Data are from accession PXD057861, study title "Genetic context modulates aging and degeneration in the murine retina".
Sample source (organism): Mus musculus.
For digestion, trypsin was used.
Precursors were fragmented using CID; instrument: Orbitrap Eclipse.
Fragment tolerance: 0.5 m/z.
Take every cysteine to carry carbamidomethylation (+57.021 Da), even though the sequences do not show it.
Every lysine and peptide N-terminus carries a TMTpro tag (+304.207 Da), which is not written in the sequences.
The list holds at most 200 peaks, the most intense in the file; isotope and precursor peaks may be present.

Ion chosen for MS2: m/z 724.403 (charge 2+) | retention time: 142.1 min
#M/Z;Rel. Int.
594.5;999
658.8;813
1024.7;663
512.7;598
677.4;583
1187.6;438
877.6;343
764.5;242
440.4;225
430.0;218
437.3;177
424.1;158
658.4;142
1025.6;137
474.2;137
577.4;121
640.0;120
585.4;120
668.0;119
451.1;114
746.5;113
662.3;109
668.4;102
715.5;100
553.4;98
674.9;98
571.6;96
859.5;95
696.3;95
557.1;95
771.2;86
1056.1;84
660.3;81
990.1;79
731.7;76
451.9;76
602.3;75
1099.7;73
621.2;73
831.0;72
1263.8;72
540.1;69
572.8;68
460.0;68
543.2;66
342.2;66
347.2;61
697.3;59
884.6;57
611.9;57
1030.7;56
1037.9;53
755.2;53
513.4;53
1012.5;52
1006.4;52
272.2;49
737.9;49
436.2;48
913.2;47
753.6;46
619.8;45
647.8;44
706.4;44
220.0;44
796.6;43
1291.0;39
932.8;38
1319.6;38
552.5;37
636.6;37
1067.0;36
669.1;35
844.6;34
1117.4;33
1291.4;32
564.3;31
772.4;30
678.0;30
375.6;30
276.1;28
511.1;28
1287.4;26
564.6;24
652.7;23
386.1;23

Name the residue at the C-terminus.
L/I, leucine or isoleucine.

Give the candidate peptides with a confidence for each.
STAISLFYEL
Match probability: 99%
Other possibilities: n/a

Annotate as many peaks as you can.
424.1 = y3, 553.4 = y4-H2O, 564.3 = b3, 571.6 = y4, 677.4 = b4, 715.5 = precursor-H2O++, 746.5 = b5-H2O, 764.5 = b5, 771.2 = y6, 859.5 = b6-H2O, 877.6 = b6, 884.6 = y7, 1024.7 = b7, 1025.6 = b7 iso1, 1187.6 = b8

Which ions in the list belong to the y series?
y3, y4, y6 and y7.